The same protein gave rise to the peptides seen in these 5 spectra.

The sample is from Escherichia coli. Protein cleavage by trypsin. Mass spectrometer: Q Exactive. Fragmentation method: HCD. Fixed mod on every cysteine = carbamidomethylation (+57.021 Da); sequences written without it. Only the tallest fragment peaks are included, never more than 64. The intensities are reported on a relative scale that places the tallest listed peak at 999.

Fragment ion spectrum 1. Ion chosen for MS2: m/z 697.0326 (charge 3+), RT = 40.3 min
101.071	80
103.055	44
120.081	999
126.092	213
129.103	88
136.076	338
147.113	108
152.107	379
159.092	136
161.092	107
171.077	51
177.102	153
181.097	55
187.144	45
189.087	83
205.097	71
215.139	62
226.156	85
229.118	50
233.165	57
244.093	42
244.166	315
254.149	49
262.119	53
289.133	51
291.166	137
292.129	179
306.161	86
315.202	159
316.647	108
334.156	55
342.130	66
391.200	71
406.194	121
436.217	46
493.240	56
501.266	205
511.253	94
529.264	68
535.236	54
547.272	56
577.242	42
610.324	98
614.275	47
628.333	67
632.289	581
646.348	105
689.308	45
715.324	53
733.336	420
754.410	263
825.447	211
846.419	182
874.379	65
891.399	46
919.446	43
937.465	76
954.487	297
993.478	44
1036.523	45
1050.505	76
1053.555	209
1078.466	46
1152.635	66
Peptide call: TSSTGLVYQVVEAGK(+68.03)GEAPK [99%]
Annotation:
y1 147.113
y2 244.166
y3 315.202
y5 501.266
y7 754.410
y8 825.447
y9 954.487
y10 1053.555
y11 1152.635
b2 189.087
b6 547.272
b7 646.348
b9 937.465
b10 1036.523
y1-H2O 129.103
y2-H2O 226.156
b2-H2O 171.077
b6-H2O 529.264
b7-H2O 628.333
b9-H2O 919.446
a2 161.092
internal VYQ 391.200
immonium Q 101.071
immonium Y 136.076

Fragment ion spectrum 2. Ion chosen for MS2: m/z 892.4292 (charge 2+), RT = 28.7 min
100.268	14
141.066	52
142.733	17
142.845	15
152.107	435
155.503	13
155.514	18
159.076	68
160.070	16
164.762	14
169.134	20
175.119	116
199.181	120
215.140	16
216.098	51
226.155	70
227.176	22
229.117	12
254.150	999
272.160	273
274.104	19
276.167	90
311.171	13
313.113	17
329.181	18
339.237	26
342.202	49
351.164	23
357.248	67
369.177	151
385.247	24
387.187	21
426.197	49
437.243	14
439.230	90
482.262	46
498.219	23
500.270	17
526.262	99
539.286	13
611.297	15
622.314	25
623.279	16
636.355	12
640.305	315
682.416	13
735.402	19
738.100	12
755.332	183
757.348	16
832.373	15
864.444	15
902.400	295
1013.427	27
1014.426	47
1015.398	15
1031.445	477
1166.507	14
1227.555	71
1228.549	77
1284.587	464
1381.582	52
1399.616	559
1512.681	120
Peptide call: GTLIDGK(+68.03)EFDNSYTR [99%]
Annotation:
y1 175.119
y2 276.167
y3 439.230
y4 526.262
y5 640.305
y6 755.332
y7 902.400
y8 1031.445
y9 1227.555
y10 1284.587
y11 1399.616
b2 159.076
b3 272.160
b4 385.247
b5 500.270
y5-NH3 623.279
y8-H2O 1013.427
y8-NH3 1014.426
b2-H2O 141.066
b3-H2O 254.150
b5-H2O 482.262
b6-H2O 539.286
b7-H2O 735.402
b8-H2O 864.444
a4 357.248
internal LI-CO 199.181
internal TL 215.140
internal LI 227.176
internal ID 229.117
internal LID 342.202
internal DGK(+68.03) 369.177
internal DGK(+68.03)E 498.219
y9 M+1 1228.549

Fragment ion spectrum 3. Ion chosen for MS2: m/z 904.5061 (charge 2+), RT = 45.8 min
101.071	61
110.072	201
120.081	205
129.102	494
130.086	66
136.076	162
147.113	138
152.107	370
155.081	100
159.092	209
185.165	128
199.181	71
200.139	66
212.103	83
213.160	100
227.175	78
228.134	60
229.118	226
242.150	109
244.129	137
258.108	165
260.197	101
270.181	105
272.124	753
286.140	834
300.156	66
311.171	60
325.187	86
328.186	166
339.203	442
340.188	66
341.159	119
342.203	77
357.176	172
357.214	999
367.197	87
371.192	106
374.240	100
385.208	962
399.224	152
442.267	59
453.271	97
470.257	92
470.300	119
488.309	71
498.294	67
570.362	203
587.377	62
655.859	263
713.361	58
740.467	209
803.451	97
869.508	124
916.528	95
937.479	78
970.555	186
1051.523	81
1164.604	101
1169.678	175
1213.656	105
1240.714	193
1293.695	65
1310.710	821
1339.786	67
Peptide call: LDGVIPGWTEGLK(+68.03)NIK [99%]
Annotation:
y1 147.113
y2 260.197
y3 374.240
y4 570.362
y6 740.467
y7 869.508
y8 970.555
y10 1213.656
y11 1310.710
y11(2+) 655.859
b2 229.118
b3 286.140
b4 385.208
b5 498.294
y1-H2O 129.102
y1-NH3 130.086
y3-NH3 357.214
b4-H2O 367.197
a5 470.300
internal PG 155.081
internal VI-CO 185.165
internal NI-CO 200.139
internal VI 213.160
internal NI 228.134
internal GVI 270.181
internal DGV 272.124
internal EGL 300.156
internal K(+68.03)N 311.171
internal PGW 341.159
immonium W 159.092

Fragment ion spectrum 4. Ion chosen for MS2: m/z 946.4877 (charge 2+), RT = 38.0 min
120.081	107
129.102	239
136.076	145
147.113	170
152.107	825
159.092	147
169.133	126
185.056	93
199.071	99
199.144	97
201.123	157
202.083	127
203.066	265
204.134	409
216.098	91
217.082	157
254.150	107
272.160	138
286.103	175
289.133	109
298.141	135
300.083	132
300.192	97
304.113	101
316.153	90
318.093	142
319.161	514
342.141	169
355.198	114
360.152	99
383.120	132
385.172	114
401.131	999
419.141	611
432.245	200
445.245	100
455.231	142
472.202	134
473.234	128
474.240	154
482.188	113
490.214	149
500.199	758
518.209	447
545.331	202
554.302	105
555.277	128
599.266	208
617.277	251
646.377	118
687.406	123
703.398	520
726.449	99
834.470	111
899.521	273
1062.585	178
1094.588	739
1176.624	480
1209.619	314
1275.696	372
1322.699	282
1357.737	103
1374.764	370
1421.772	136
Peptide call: DSDTVVVNYK(+68.03)GTLIDGK [99%]
Annotation:
y1 147.113
y2 204.134
y3 319.161
y4 432.245
y5 545.331
y6 646.377
y7 703.398
y8 899.521
y9 1062.585
y10 1176.624
y11 1275.696
y12 1374.764
b2 203.066
b3 318.093
b4 419.141
b5 518.209
b6 617.277
y1-H2O 129.102
y12-NH3 1357.737
b2-H2O 185.056
b3-H2O 300.083
b4-H2O 401.131
b5-H2O 500.199
b6-H2O 599.266
a5 490.214
internal DT-H2O 199.071
internal VV 199.144
internal TV 201.123
internal DT 217.082
internal K(+68.03)G 254.150
internal GTL 272.160
internal SDT-H2O 286.103
internal DTV-H2O 298.141
internal TVV 300.192
internal SDT 304.113
internal DTV 316.153
internal K(+68.03)GT 355.198
immonium Y 136.076

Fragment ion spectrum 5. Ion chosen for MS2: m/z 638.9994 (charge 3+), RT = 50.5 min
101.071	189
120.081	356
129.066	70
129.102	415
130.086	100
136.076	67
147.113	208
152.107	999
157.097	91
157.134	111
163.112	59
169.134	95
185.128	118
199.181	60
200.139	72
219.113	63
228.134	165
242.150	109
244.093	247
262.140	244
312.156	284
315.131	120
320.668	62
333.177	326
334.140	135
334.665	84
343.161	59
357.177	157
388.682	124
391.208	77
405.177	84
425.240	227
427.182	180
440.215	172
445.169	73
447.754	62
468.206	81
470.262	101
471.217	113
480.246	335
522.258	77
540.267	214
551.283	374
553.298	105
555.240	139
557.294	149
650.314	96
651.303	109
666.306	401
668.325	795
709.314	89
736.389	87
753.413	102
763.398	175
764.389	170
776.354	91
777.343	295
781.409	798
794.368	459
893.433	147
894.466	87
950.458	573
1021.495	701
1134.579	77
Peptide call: LDK(+68.03)DQLIAGVQDAFADK [99%]
Annotation:
y1 147.113
y2 262.140
y3 333.177
y4 480.246
y5 551.283
y6 666.306
y7 794.368
y8 893.433
y9 950.458
y10 1021.495
y11 1134.579
b3 425.240
b4 540.267
b5 668.325
b5(2+) 334.665
b6 781.409
b6(2+) 391.208
b7(2+) 447.754
y1-H2O 129.102
y1-NH3 130.086
y7-H2O 776.354
y7-NH3 777.343
y7-H2O(2+) 388.682
b4-H2O 522.258
b5-H2O 650.314
b5-NH3 651.303
b6-H2O 763.398
b6-NH3 764.389
a6 753.413
internal AG 129.066
internal GV 157.097
internal IA-CO 157.134
internal IA 185.128
internal VQ-CO 200.139
internal AF 219.113
internal VQ 228.134
internal QL 242.150
internal DQ 244.093
internal DK(+68.03) 312.156
internal QDA 315.131
internal DAF 334.140
internal VQD 343.161
internal DQL 357.177
internal DAFA 405.177
internal DK(+68.03)D 427.182
internal K(+68.03)DQ 440.215
internal DQLI 470.262
internal K(+68.03)DQL 553.298
internal DK(+68.03)DQ 555.240
immonium Q 101.071
immonium F 120.081

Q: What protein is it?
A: FKBP-type peptidyl-prolyl cis-trans isomerase FkpA (fkpA, P65765).

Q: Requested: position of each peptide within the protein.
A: LDKDQLIAGVQDAFADK (74-90), TSSTGLVYQVVEAGKGEAPK (143-162), DSDTVVVNYKGTLIDGK (163-179), GTLIDGKEFDNSYTR (173-187), LDGVIPGWTEGLKNIK (195-210).

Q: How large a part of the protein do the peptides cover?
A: Together they cover 78 out of 270 residues (29%).